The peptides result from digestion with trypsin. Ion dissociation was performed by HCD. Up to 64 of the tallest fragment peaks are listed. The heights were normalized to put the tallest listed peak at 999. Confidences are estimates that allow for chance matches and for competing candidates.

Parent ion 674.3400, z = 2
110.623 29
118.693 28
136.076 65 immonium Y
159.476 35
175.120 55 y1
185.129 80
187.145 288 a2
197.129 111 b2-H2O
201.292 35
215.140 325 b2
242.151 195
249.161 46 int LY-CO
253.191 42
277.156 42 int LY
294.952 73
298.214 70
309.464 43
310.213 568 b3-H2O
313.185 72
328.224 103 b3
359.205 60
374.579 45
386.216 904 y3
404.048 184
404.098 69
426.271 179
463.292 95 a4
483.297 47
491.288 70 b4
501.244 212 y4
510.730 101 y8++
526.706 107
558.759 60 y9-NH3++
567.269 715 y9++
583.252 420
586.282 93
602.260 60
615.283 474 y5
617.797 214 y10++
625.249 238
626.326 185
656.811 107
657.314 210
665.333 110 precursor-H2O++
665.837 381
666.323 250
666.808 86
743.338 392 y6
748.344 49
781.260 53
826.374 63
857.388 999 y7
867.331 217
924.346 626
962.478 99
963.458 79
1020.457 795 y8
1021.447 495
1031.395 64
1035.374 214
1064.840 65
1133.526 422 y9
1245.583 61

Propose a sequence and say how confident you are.
LTLYNQNDPNR
Chance of being right: 0.99

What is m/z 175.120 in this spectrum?
The annotation at m/z 175.120 is y1, which stands for the last residue (R), charge 1+.

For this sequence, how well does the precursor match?
By calculation the m/z is 674.3362, which means an error of +5.6 ppm.

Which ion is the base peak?
m/z: 857.388 | Ion: y7 | Description: the last 7 residues (NQNDPNR), charge 1+